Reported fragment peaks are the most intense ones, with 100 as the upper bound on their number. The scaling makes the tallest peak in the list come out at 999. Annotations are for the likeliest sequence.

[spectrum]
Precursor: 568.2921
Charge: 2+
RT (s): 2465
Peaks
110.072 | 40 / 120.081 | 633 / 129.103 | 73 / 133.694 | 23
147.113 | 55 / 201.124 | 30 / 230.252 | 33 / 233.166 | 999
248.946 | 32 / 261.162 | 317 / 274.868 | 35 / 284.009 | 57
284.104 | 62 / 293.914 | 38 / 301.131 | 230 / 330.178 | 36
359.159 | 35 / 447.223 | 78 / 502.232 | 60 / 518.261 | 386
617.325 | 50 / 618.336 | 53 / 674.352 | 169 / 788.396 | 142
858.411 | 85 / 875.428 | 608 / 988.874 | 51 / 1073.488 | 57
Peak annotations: 120.08 [imm(F)], 129.10 [y1-H2O+], 147.11 [y1+], 201.12 [int LS], 233.17 [a2+], 261.16 [b2+], 359.16 [y3-NH3+], 447.22 [y4+], 502.23 [b5-NH3+], 518.26 [y5+], 617.33 [y6+], 674.35 [y7+], 788.40 [y8+], 875.43 [y9+]
Hits:
* FLSNGVAANDK (prob. 99%)
Intensity explained: 81%
Measured neutral mass: 1134.570 Da

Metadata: Sample organism: Homo sapiens. Fragmentation was done with HCD.